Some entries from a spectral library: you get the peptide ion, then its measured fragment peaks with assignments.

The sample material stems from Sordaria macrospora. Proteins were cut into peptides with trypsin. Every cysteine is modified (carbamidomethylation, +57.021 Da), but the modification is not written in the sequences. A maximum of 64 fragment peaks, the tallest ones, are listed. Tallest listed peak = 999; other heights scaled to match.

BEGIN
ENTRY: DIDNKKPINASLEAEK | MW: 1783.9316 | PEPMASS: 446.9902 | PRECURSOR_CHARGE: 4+
#	MZ	Height	assignment
1	129.102	223	y1-H2O
2	130.050	18
3	130.087	119	y1-NH3
4	136.076	18
5	141.102	41
6	147.113	233	y1
7	149.023	203
8	155.082	50
9	156.102	36
10	158.092	31	internal NA-CO
11	167.034	27
12	173.092	54	internal EA-CO
13	173.128	51
14	183.077	50	internal EA-H2O
15	183.113	31
16	183.149	70	internal PI-CO
17	186.087	23	internal NA
18	201.086	47	internal EA
19	201.123	999	a2
20	211.143	17	internal PI
21	215.139	28	internal LE-CO
22	229.119	179	b2
23	240.135	50
24	243.134	61	internal LE
25	258.145	166	y2-H2O
26	276.155	94	y2
27	314.170	18	internal LEA
28	325.186	34	internal PIN
29	330.128	11	internal EAE
30	344.144	46	b3
31	347.192	271	y3
32	361.028	29
33	396.225	29	internal PINA
34	418.736	13
35	458.225	278	y4-H2O
36	476.235	368	y4
37	486.264	13	internal DNKK
38	511.269	12	b9-NH3(2+)
39	541.305	12
40	553.297	25
41	589.319	259	y5
42	598.812	11	b11(2+)
43	658.339	12	y6-H2O
44	676.353	84	y6
45	678.382	11
46	695.420	11
47	696.396	15
48	722.424	14
49	739.440	16
50	793.424	62	b7-H2O
51	810.450	58
52	853.480	11
53	863.458	17
54	864.451	49
55	881.483	111
56	923.510	13
57	924.499	10
58	933.489	16
59	934.480	16
60	951.490	40
61	968.517	80
62	969.502	40
63	1038.559	26	b9
64	1109.594	28	b10
END
Match probability: 99%

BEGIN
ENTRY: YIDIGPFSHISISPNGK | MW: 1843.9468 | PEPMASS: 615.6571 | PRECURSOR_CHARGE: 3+
#	MZ	Height	assignment
1	129.103	48	y1-H2O
2	136.076	883	immonium Y
3	147.113	39	y1
4	155.082	38	internal GP
5	173.128	54	internal IS-CO
6	186.124	17	y2-H2O
7	196.785	42
8	201.123	172	internal IS
9	204.135	116	y2
10	212.103	26	internal PN
11	217.133	41
12	229.118	61	internal ID
13	249.160	999	a2
14	251.149	20	internal HI
15	277.154	152	b2
16	286.139	20	internal DIG
17	301.150	32	y3-NH3
18	318.177	36	y3
19	380.192	19
20	389.182	19	internal GPFS
21	392.181	255	b3
22	397.220	30	y4-H2O
23	398.203	99	y4-NH3
24	415.229	261	y4
25	484.250	44	y5-H2O
26	485.237	47	y5-NH3
27	502.263	249	y5
28	520.283	47	y10(2+)
29	526.238	39
30	582.300	20	internal PFSHI
31	611.329	24
32	621.313	18
33	639.323	89
34	642.339	122	y12(2+)
35	670.850	337	y13(2+)
36	702.379	341	y7
37	708.347	22
38	726.355	76
39	727.389	92	y14(2+)
40	736.338	45
41	752.412	17
42	754.353	86
43	776.385	25	y15-NH3(2+)
44	784.907	246	y15(2+)
45	815.462	192	y8
46	821.427	26
47	839.444	82
48	867.439	139
49	908.457	37
50	926.465	87
51	934.512	27	y9-H2O
52	936.448	17
53	952.519	211	y9
54	954.456	80
55	1021.539	40	y10-H2O
56	1039.547	169	y10
57	1049.534	60
58	1067.557	27
59	1136.562	58
60	1154.596	90
61	1186.607	28	y11
62	1283.670	43	y12
63	1322.680	64	y13-H2O
64	1340.681	69	y13
END
Match probability: 99%

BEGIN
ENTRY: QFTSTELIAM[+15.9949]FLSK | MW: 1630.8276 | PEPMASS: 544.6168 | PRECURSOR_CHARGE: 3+
#	MZ	Height	assignment
1	120.081	148	immonium F
2	126.471	21
3	129.102	80	y1-H2O
4	130.050	27
5	138.055	52
6	147.113	92	y1
7	153.066	24
8	157.132	23	internal IA-CO
9	185.128	35	internal IA
10	196.145	26
11	199.180	80	internal LI-CO
12	216.133	29	y2-H2O
13	219.080	125	internal AM[+15.9949]
14	227.174	25	internal LI
15	231.112	78
16	234.145	200	y2
17	244.167	80
18	248.139	49	a2
19	276.133	86	b2
20	301.838	53
21	302.149	32
22	332.163	88	internal IAM[+15.9949]
23	344.190	33
24	347.229	103	y3
25	356.688	27	y6(2+)
26	359.170	38	b3-H2O
27	360.155	122	b3-NH3
28	366.147	126	internal AM[+15.9949]F
29	377.180	49	b3
30	401.177	30
31	408.194	30	internal M[+15.9949]FL
32	447.186	21	b4-NH3
33	451.239	24
34	479.232	77	internal IAM[+15.9949]F
35	488.218	28
36	494.294	185	y4
37	511.226	35
38	512.215	76
39	529.239	88
40	530.223	57
41	547.251	69	b5-H2O
42	548.241	25	b5-NH3
43	566.247	20
44	577.332	83	y5-CH4SO
45	640.269	26
46	641.343	178
47	648.372	552	y6-CH4SO
48	658.285	136
49	659.269	61
50	661.471	25
51	676.292	289	b6-H2O
52	677.281	21	b6-NH3
53	694.298	159	b6
54	712.368	999	y6
55	732.370	40
56	761.460	214	y7-CH4SO
57	762.449	20
58	771.357	35
59	789.380	143	b7-H2O
60	807.388	96	b7
61	825.453	414	y7
62	845.446	27
63	874.545	42
64	938.527	92	y8
END
Match probability: 99%

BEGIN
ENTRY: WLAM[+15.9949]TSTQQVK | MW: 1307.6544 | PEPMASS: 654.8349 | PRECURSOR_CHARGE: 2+
#	MZ	Height	assignment
1	101.071	30	immonium Q
2	102.055	21
3	129.102	90	y1-H2O
4	130.065	140
5	130.086	60	y1-NH3
6	132.080	36
7	138.055	83
8	147.113	120	y1
9	157.134	18	internal LA-CO
10	159.092	364	immonium W
11	170.060	99
12	171.113	37
13	173.128	28
14	175.119	42
15	185.128	31	internal LA
16	187.087	60
17	197.310	40
18	200.143	173
19	202.053	50
20	215.139	17
21	219.080	63	internal AM[+15.9949]
22	227.154	78
23	246.181	51	y2
24	255.150	486
25	272.175	999	a2
26	283.144	156
27	300.171	330	b2
28	320.127	27	internal AM[+15.9949]T
29	326.185	50
30	354.178	35
31	356.230	26	y3-H2O
32	357.214	35	y3-NH3
33	371.207	114	b3
34	374.240	64	y3
35	385.219	22
36	460.727	43	y8-H2O(2+)
37	464.249	18
38	473.252	54	y9-CH4SO(2+)
39	485.273	33	y4-NH3
40	496.249	58	y9-H2O(2+)
41	502.296	52	y4
42	505.249	34	y9(2+)
43	518.241	34	b4
44	603.349	94	y5
45	614.318	51
46	646.314	39	p-NH3(2+)
47	690.379	259	y6
48	764.328	17
49	773.413	82	y7-H2O
50	791.426	423	y7
51	799.393	41
52	842.400	23
53	874.461	164	y8-CH4SO
54	920.442	21	y8-H2O
55	927.495	32
56	938.459	267	y8
57	945.501	726	y9-CH4SO
58	946.484	17
59	991.491	67	y9-H2O
60	1009.496	743	y9
61	1058.581	84	y10-CH4SO
62	1110.566	25
63	1122.571	118	y10
64	1211.589	20
END
Match probability: 99%